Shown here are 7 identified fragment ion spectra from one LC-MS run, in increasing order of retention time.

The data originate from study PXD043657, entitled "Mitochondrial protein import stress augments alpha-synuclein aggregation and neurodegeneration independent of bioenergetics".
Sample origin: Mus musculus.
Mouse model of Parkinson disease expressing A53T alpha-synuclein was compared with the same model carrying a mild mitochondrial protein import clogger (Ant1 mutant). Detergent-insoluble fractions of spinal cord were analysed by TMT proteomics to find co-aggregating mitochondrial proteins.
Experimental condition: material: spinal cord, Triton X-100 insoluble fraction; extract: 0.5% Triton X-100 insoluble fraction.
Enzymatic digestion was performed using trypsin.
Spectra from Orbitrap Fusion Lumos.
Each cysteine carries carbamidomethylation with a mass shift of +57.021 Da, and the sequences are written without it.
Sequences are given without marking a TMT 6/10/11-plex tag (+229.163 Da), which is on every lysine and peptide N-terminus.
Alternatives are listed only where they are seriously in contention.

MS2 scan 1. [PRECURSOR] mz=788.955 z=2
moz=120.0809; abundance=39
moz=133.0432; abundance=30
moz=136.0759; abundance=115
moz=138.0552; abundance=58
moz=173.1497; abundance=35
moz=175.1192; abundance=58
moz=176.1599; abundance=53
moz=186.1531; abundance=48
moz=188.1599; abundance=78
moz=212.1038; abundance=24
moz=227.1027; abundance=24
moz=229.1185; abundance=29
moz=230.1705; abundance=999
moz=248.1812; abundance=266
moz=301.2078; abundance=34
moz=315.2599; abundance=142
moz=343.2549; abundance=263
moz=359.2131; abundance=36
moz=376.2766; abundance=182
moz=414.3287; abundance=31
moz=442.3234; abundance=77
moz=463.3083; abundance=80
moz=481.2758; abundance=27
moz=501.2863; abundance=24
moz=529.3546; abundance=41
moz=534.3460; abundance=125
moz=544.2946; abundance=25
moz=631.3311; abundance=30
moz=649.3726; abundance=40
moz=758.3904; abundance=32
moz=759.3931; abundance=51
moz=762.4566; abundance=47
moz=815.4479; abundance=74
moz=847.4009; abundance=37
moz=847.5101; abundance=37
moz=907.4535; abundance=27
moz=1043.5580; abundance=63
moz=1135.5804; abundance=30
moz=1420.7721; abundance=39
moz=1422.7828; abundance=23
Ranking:
  IVSGNDLDASK (very strong, 99%)
Calculated mass: 1575.8874 Da | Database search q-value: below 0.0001
Fragment annotation: 230.1705 -> whole tag, 343.2549 -> b1, 376.2766 -> y1, 315.2599 -> a1, 534.3460 -> y3, 463.3083 -> y2, 442.3234 -> b2, 815.4479 -> b6, 1043.5580 -> b8, 762.4566 -> y5, 529.3546 -> b3, 649.3726 -> y4, 414.3287 -> a2, 1135.5804 -> y9

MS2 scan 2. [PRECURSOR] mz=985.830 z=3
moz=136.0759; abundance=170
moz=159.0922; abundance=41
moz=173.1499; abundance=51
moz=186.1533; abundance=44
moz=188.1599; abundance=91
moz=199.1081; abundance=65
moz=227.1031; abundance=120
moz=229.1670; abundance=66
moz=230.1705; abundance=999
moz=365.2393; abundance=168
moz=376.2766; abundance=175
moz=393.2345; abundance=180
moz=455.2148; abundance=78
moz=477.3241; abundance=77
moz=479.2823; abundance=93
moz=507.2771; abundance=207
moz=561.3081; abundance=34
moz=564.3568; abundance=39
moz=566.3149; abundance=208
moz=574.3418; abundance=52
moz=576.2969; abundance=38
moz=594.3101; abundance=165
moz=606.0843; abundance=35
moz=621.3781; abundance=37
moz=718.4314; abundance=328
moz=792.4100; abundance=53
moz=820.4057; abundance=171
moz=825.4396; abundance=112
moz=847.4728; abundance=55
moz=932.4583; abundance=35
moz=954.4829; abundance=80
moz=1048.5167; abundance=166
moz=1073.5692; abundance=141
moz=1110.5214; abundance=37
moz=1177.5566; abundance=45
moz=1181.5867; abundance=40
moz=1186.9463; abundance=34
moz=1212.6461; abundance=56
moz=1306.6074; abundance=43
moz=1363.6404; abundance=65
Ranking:
  YNSPELDEEGYSIRPEEPGSTK (very strong, 99%)
Calculated mass: 2954.4551 Da | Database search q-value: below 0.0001
Fragment annotation: 230.1705 -> whole tag, 718.4314 -> y5, 566.3149 -> a3, 507.2771 -> b2, 393.2345 -> b1, 376.2766 -> y1, 820.4057 -> b5, 136.0759 -> Imm-Y, 365.2393 -> a1, 1048.5167 -> b7, 594.3101 -> b3, 1073.5692 -> y8, 227.1031 -> int PE, 825.4396 -> y13(2+), 479.2823 -> a2, 954.4829 -> y15(2+), 455.2148 -> int PELD, 477.3241 -> y2, 199.1081 -> int PE-CO, 1212.6461 -> y9-NH3, 847.4728 -> y6, 792.4100 -> a5, 1177.5566 -> b8, 1306.6074 -> b9, 1181.5867 -> y19(2+), 564.3568 -> y3, 576.2969 -> b3-H2O, 1110.5214 -> b17-H2O(2+), 621.3781 -> y4

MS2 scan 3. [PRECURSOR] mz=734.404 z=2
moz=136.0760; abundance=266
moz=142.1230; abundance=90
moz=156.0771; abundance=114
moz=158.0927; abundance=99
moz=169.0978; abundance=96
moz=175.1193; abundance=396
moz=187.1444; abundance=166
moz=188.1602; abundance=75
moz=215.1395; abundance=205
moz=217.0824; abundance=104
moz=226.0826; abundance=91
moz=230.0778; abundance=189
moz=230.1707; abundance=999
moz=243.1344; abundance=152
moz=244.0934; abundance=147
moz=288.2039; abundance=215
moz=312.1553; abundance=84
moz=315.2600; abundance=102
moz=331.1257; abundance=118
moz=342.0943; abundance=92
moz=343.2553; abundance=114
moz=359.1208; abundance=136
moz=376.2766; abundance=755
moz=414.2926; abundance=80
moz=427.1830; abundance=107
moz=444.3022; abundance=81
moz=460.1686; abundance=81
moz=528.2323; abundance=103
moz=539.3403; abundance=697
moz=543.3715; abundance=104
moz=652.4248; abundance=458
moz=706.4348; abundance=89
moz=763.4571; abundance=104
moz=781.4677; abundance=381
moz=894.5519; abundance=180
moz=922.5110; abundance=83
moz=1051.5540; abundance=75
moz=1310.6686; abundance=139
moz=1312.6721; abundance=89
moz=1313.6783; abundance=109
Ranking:
  LTVYSEEELR (very strong, 99%)
Calculated mass: 1466.7820 Da | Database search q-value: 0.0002
Fragment annotation: 230.1707 -> whole tag, 175.1193 -> y1, 136.0760 -> Imm-Y, 288.2039 -> y2, 343.2553 -> b1, 543.3715 -> b3, 315.2600 -> a1, 158.0927 -> y1-NH3, 706.4348 -> b4, 922.5110 -> b6, 444.3022 -> b2, 1051.5540 -> b7

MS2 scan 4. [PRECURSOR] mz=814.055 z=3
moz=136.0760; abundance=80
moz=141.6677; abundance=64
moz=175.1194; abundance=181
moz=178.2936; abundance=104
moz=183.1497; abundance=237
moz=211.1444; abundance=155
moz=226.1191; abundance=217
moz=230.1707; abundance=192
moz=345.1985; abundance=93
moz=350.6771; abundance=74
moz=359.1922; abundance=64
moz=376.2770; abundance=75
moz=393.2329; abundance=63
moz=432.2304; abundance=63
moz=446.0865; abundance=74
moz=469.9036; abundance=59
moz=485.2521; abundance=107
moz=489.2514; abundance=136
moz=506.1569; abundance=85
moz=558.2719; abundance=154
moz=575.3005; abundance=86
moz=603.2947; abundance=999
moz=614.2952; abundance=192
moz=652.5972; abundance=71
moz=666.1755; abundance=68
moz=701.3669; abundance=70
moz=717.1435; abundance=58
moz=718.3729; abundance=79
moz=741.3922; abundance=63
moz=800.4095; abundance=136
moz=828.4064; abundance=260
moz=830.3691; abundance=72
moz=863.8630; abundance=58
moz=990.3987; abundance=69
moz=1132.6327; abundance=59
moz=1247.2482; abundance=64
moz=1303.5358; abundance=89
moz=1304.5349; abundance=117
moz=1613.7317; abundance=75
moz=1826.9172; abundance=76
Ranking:
  DSGNPQPLVNAQCTDEFYR (very strong, 99%)
Calculated mass: 2439.1328 Da | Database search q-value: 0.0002
Fragment annotation: 603.2947 -> b4, 828.4064 -> b6, 183.1497 -> int PL-CO, 226.1191 -> int PQ, 230.1707 -> whole tag, 614.2952 -> y4, 175.1194 -> y1, 211.1444 -> int PL, 489.2514 -> b3, 800.4095 -> a6, 1304.5349 -> y10 13C, 485.2521 -> y3, 345.1985 -> b1, 1303.5358 -> y10, 575.3005 -> a4, 506.1569 -> int CTDE, 136.0760 -> Imm-Y, 830.3691 -> y6, 990.3987 -> y7, 432.2304 -> b2

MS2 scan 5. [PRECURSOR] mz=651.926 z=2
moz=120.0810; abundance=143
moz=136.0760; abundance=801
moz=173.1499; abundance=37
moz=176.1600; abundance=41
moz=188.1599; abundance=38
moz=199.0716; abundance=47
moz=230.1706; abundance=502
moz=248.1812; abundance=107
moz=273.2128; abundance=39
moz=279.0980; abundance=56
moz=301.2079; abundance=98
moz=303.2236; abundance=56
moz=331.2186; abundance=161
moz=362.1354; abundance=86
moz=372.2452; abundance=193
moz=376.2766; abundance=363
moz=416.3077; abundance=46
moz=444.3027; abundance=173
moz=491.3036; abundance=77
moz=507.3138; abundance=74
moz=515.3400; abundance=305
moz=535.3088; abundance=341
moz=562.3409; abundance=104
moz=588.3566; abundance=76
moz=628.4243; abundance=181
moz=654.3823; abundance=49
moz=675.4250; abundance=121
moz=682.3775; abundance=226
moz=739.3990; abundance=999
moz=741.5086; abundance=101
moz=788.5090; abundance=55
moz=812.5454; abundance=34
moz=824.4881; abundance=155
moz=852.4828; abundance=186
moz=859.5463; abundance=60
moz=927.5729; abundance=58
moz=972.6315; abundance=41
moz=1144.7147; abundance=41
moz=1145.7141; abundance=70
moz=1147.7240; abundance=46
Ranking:
  TLAILADK (very strong, 99%)
Calculated mass: 1301.8324 Da | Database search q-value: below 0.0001
Fragment annotation: 230.1706 -> whole tag, 376.2766 -> y1, 515.3400 -> b3, 628.4243 -> b4, 444.3027 -> b2, 331.2186 -> b1, 675.4250 -> y4, 562.3409 -> y3, 741.5086 -> b5, 491.3036 -> y2, 859.5463 -> y6, 927.5729 -> b7, 303.2236 -> a1, 788.5090 -> y5, 416.3077 -> a2, 972.6315 -> y7, 812.5454 -> b6

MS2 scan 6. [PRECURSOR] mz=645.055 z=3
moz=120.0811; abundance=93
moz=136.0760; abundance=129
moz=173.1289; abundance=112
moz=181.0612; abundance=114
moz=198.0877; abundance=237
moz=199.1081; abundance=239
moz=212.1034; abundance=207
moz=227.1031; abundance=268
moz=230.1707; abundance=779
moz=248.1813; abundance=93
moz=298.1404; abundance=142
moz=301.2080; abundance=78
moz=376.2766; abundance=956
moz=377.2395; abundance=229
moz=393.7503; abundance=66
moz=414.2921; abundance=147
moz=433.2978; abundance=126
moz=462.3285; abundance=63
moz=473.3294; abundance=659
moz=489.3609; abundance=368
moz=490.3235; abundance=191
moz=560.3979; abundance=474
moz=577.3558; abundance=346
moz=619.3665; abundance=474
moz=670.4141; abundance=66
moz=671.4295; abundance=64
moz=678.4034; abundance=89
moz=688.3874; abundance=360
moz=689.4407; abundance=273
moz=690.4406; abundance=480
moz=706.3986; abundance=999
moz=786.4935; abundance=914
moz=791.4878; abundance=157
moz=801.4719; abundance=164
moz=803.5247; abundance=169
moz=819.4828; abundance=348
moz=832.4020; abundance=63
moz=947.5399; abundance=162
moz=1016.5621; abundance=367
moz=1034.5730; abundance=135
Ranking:
  FIESIQSIPEALK (very strong, 99%)
Calculated mass: 1932.1338 Da | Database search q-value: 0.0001
Fragment annotation: 706.3986 -> b4, 376.2766 -> y1, 786.4935 -> y5, 230.1707 -> whole tag, 619.3665 -> b3, 560.3979 -> y3, 489.3609 -> y2, 1016.5621 -> b7-H2O, 688.3874 -> b4-H2O, 819.4828 -> b5, 689.4407 -> y4, 227.1031 -> int PE, 199.1081 -> int PE-CO, 377.2395 -> b1, 490.3235 -> b2, 801.4719 -> b5-H2O, 947.5399 -> b6, 791.4878 -> a5, 298.1404 -> int PEA, 1034.5730 -> b7, 120.0811 -> Imm-F, 678.4034 -> a4, 393.7503 -> y5(2+), 671.4295 -> y4-H2O, 462.3285 -> a2

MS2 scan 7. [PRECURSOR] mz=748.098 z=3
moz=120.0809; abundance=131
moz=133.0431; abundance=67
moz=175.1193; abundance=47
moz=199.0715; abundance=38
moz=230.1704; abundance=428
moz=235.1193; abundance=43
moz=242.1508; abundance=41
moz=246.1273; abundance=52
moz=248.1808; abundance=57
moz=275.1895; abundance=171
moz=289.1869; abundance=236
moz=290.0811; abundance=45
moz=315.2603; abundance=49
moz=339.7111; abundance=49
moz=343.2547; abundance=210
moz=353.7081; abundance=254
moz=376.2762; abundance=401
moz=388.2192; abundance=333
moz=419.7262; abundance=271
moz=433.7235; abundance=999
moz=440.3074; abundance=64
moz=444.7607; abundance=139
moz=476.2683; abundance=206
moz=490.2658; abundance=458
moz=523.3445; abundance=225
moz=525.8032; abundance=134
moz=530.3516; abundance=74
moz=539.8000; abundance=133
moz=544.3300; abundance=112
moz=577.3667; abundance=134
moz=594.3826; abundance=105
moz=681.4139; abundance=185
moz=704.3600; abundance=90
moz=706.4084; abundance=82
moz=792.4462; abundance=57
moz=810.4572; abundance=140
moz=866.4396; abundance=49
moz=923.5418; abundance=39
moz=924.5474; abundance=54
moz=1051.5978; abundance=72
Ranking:
  IPHECLVIGALESAFK (very strong, 99%)
Calculated mass: 2241.2597 Da | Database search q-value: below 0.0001
Fragment annotation: 433.7235 -> b5(2+), 490.2658 -> b6(2+), 230.1704 -> whole tag, 376.2762 -> y1, 353.7081 -> b4(2+), 289.1869 -> b3(2+), 523.3445 -> y2, 343.2547 -> b1, 681.4139 -> y4, 810.4572 -> y5, 577.3667 -> b3, 539.8000 -> b7(2+), 120.0809 -> Imm-F, 594.3826 -> y3, 706.4084 -> b4, 1051.5978 -> y8, 133.0431 -> Imm-C(cam), 440.3074 -> b2, 792.4462 -> y5-H2O, 315.2603 -> a1, 866.4396 -> b5, 290.0811 -> int EC, 235.1193 -> int PH, 242.1508 -> int IGA, 923.5418 -> y6